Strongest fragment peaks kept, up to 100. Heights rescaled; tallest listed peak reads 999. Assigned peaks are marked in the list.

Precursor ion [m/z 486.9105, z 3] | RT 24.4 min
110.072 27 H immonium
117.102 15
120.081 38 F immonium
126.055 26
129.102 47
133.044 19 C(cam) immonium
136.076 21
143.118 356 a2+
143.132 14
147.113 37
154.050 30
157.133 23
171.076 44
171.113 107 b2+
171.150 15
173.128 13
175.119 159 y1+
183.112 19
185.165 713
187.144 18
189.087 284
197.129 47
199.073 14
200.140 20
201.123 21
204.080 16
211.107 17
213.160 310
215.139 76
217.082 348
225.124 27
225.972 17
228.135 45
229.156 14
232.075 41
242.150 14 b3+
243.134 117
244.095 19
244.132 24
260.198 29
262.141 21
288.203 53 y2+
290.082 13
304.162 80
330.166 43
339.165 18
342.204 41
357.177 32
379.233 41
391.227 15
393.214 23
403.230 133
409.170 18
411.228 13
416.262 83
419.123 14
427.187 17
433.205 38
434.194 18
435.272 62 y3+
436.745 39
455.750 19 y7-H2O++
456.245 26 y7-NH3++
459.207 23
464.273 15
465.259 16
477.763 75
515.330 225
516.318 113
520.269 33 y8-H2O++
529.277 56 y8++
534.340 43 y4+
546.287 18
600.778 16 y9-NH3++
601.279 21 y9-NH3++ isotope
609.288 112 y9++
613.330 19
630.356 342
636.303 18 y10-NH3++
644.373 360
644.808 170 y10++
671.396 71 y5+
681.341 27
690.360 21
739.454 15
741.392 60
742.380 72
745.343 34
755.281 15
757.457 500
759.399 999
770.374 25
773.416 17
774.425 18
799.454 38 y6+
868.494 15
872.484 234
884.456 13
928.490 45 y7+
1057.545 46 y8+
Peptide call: GLAC(+57.02)EEQHVFLR
Est. probability: 0.99
PTMs: carbamidomethylation on C4 | Mass error: +0.8 ppm | Cleavages seen: 10 of 11 | Precursor neutral mass: 1457.710 Da | Order not shown by the fragments: G1-L2

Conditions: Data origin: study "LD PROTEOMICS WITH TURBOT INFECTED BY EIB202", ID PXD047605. Source organism: Scophthalmus maximus. The sample: material: liver lipid droplets; time: 48 hours post-injection; treatment: PBS injection (control). Enzyme: trypsin. The fragmentation method was HCD, and the measurements were made on Q Exactive HF.